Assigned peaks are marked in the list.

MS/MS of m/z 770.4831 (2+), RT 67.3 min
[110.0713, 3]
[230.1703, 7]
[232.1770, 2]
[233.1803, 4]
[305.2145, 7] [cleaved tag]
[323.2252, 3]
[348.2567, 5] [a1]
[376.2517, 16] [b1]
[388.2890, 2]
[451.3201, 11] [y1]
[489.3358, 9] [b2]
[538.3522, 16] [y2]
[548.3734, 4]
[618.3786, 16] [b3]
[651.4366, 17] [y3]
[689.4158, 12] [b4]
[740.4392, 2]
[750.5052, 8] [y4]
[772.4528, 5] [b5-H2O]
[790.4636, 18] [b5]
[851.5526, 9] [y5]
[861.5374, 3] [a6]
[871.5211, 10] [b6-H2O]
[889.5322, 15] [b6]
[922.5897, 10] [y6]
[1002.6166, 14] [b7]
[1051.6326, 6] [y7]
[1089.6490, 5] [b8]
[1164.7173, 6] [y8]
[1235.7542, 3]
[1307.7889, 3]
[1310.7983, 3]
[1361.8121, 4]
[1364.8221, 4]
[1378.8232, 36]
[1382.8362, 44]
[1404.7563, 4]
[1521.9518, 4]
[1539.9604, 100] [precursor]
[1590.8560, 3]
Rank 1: (tmtpro)-ALEATVLSK(tmtpro) - 99%
PTMs: a TMTpro tag on the N-terminus and a TMTpro tag on K9 | Share of listed intensity explained: 70% | Protein's organism: Rattus norvegicus | Neutral mass: 1538.952 Da

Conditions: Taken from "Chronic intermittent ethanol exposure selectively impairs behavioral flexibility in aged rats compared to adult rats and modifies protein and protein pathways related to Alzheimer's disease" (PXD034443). Taxon: Rattus norvegicus. The sample: material: hippocampus; time: aged (70 weeks old at start); tmt mix: ethanol gavage and water gavage rats; fraction: 9. Proteins were proteolysed with trypsin. For these measurements the instrument was Q Exactive HF.